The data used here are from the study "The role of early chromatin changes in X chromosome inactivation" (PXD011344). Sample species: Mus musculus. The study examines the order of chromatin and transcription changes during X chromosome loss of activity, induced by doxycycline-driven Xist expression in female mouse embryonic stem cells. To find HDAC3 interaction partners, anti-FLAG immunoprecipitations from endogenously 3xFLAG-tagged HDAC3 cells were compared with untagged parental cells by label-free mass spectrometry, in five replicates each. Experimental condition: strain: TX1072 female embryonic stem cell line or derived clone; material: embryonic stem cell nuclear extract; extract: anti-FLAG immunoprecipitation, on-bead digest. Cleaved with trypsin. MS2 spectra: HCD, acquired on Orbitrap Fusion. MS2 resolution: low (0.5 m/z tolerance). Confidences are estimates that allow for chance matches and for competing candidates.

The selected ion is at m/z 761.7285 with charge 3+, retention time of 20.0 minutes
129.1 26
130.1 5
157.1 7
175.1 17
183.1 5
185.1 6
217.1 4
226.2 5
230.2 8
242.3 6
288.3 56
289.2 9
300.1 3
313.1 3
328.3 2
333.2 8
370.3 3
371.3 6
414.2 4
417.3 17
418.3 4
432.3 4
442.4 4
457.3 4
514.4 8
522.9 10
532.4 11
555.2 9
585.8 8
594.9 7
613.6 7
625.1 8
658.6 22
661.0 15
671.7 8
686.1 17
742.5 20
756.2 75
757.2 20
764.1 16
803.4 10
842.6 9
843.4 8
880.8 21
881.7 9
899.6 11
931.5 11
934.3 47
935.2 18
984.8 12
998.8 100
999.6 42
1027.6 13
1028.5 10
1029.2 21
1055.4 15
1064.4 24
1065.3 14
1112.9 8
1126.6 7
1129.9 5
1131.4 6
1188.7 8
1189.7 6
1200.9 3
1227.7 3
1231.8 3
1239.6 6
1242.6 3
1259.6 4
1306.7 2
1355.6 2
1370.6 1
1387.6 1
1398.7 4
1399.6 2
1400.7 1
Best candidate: RQEQLSPEGTLPASRTDEIR
Match confidence: 99%
Close rivals: -
Monoisotopic mass: 2282.1615 Da | Error: +1.0 ppm | Explained intensity: 44% | Measured neutral mass: 2282.164 Da
Peak assignments: 129.1 = a1, 157.1 = y1-H2O, 175.1 = y1, 288.3 = y2, 328.3 = b5^2+, 414.2 = b3, 417.3 = y3, 418.3 = y3 isotope, 522.9 = y9^2+, 532.4 = y4, 658.6 = y12^2+, 742.5 = b6, 934.3 = b17^2+, 998.8 = b18^2+, 1027.6 = y9-NH3, 1028.5 = y9-NH3 isotope, 1055.4 = b19^2+ or y19-H2O^2+, 1064.4 = y19^2+, 1126.6 = b10, 1239.6 = b11